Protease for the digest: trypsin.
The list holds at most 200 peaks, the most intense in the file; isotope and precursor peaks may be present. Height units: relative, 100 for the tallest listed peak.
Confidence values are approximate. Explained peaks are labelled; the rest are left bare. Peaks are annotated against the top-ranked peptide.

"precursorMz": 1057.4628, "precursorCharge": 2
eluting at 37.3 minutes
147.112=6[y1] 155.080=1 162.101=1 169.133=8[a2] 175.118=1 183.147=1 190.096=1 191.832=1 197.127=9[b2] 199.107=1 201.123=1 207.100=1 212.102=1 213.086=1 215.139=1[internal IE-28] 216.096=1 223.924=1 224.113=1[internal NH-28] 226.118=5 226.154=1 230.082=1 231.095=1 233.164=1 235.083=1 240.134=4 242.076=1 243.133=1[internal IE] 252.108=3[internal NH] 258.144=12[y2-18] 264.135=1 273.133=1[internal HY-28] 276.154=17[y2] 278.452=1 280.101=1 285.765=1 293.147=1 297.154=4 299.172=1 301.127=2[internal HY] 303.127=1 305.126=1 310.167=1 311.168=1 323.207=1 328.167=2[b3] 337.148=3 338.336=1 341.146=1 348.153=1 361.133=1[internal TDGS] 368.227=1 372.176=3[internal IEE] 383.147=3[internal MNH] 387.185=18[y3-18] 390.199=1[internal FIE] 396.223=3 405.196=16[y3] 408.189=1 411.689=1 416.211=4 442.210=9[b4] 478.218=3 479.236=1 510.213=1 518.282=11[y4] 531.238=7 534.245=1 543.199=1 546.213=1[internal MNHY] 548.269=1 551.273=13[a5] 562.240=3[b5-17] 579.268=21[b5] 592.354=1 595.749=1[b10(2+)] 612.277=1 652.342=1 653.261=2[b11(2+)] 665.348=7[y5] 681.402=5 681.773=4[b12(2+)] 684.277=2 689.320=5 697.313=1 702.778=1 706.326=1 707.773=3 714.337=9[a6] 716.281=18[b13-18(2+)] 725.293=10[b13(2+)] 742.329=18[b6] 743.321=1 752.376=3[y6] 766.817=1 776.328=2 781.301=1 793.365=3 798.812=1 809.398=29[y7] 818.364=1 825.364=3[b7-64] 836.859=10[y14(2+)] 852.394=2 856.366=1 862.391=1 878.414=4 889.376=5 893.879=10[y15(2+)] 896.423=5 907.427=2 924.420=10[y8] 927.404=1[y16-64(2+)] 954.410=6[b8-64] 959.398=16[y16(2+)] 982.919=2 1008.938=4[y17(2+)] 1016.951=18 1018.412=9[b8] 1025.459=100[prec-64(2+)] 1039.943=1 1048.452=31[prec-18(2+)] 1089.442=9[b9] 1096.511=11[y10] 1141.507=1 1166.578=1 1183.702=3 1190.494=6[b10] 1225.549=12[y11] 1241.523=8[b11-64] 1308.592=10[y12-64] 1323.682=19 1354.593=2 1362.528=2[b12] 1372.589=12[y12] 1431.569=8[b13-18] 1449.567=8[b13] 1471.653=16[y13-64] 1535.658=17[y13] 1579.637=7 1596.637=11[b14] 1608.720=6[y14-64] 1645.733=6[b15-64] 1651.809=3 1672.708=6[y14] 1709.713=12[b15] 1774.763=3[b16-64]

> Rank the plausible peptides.
1. PVMNHYM(+15.99)EATDGSFIEEK (confident, 99%)